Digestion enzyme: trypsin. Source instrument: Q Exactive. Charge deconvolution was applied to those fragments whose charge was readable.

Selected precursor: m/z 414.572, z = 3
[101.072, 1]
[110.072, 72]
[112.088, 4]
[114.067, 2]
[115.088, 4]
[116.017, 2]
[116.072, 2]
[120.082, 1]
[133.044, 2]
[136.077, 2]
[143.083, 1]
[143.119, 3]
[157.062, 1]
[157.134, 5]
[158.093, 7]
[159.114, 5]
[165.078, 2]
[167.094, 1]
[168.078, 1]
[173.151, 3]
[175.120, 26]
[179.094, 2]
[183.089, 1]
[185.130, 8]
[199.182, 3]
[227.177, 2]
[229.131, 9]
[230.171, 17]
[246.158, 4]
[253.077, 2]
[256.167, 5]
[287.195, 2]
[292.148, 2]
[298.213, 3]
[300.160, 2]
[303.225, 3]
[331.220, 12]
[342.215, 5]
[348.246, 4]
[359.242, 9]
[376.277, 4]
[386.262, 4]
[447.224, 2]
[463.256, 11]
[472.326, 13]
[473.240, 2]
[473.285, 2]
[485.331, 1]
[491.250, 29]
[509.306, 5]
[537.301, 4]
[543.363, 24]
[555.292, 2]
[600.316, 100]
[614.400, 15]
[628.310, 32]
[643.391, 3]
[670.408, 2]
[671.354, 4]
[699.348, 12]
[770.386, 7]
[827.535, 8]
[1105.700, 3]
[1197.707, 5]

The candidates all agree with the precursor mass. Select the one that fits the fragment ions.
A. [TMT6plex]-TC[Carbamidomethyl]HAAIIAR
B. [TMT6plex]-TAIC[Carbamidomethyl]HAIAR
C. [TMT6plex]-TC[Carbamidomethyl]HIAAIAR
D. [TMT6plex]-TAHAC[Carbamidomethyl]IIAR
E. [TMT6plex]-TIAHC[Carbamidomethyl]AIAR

A, which is [TMT6plex]-TC[Carbamidomethyl]HAAIIAR. Matches among the b and y ions: 11 for A, 4 for B, 7 for C, 6 for D and 4 for E.

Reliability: 0.99
Fragment matches:
110.07 → H immonium
112.09 → R-17 immonium
115.09 → internal AA-28
133.04 → C(cam) immonium
143.08 → internal AA
157.13 → internal AI-28
158.09 → y1-17
175.12 → y1
185.13 → internal AI
199.18 → internal II-28
227.18 → internal II
229.13 → y2-17
230.17 → tag ion
246.16 → y2
256.17 → internal AAI
298.21 → internal AII
303.23 → a1
331.22 → b1
342.22 → y3-17
359.24 → y3
463.26 → a2
472.33 → y4
473.24 → b2-18
491.25 → b2
543.36 → y5
600.32 → a3
614.40 → y6
628.31 → b3
671.35 → a4
699.35 → b4
770.39 → b5